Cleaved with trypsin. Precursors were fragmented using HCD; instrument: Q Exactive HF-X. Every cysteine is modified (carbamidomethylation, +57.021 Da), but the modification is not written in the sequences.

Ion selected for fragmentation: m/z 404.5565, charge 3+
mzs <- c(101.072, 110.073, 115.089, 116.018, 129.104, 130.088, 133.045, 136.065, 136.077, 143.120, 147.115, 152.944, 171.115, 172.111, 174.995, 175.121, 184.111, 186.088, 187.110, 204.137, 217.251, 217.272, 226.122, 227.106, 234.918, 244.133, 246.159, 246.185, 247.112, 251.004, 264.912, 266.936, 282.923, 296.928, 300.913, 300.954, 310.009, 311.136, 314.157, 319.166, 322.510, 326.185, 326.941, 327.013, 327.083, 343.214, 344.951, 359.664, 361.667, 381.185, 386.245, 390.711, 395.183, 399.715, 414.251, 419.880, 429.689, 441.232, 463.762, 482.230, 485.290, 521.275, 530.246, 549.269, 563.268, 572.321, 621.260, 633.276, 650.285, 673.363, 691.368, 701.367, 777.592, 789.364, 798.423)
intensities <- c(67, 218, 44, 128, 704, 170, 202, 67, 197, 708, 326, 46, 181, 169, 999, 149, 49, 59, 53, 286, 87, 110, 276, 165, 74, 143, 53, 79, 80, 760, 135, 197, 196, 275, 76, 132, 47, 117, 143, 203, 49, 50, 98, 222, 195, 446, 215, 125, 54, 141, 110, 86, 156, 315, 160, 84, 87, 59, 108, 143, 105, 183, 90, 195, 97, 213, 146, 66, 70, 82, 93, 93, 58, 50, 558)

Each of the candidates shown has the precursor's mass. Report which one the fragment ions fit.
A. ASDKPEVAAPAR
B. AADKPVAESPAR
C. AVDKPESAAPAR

C

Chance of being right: 99%
Labelled peaks: {"a2": 143.120, "y8": 798.423, "y3": 343.214, "y8++": 399.715, "y6": 572.321, "y10++": 521.275, "b2": 171.115, "y3++": 172.111, "y4": 414.251, "y1": 175.121, "y9++": 463.762, "y5": 485.290, "y7": 701.367, "y8-H2O++": 390.711, "y2": 246.159, "y3-NH3": 326.185}